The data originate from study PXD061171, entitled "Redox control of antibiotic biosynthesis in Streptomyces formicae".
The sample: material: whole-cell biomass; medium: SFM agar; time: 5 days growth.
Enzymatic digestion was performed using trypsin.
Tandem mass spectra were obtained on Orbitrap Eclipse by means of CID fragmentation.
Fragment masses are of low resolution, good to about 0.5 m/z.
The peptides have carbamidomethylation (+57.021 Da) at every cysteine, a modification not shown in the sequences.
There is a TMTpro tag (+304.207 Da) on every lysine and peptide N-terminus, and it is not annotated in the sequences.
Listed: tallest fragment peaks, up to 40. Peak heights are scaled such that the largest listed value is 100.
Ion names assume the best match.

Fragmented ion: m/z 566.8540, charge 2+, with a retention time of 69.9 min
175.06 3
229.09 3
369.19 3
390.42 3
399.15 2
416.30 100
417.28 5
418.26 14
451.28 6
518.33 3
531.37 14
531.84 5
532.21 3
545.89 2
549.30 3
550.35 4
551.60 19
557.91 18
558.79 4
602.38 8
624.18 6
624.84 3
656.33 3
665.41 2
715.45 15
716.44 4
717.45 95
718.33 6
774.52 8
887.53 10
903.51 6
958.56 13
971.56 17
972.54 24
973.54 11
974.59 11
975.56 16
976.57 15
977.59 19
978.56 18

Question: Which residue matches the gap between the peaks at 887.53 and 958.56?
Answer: Observed 71.03, residue mass 71.04, matched to alanine (A).

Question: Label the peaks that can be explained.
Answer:
175.06 y1
229.09 y2-NH3
390.42 a1
416.30 y4
417.28 y4 iso1
418.26 b1
531.37 b2 or y5
557.91 precursor-H2O++
602.38 y6 or b3
715.45 y7
716.44 y7 iso1
717.45 b4
718.33 b4 iso1
774.52 b5
887.53 b6
958.56 b7

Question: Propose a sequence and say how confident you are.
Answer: LLADGLAR
Estimated confidence: confident

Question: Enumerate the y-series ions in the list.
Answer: y1, y4 and y7.